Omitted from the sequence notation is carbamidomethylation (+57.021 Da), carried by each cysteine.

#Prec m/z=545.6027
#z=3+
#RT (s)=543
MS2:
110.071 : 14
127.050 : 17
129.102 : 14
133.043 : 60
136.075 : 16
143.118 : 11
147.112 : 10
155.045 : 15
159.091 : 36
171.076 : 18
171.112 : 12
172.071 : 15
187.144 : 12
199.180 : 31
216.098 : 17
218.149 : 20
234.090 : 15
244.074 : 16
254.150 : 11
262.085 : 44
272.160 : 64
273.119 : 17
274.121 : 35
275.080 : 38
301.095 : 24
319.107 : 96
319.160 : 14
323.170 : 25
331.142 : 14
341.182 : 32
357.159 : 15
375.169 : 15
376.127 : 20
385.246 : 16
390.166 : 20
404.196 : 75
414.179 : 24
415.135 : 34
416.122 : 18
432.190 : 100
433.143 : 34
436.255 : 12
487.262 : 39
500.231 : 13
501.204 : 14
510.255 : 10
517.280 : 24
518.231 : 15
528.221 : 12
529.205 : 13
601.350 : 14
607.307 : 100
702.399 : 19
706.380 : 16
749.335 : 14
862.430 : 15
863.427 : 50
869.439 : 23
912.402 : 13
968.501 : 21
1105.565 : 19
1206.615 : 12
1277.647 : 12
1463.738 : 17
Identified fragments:
110.071  imm H
129.102  y1-H2O
136.075  imm Y
147.112  y1
155.045  b2-NH3
159.091  imm W
172.071  b2
218.149  y2
375.169  b7-NH3^2
390.166  int PYE
510.255  y4
607.307  y5
706.380  y6
749.335  b7-NH3
869.439  y7
912.402  b8-NH3
968.501  y8
1105.565  y9
1206.615  y10
1277.647  y11
1463.738  y12
Suggested sequence: GNWATHVYVPYEAK - 99%
Modifications: none; Precursor error: -1.6 ppm; Share of listed intensity explained: 27%; Bond coverage: 11 of 13; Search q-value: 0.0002; Neutral mass: 1633.786 Da

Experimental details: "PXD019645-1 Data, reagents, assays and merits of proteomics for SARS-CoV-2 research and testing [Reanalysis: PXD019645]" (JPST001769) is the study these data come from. Enzyme used for proteolysis: trypsin. Instrument | Orbitrap Fusion Lumos.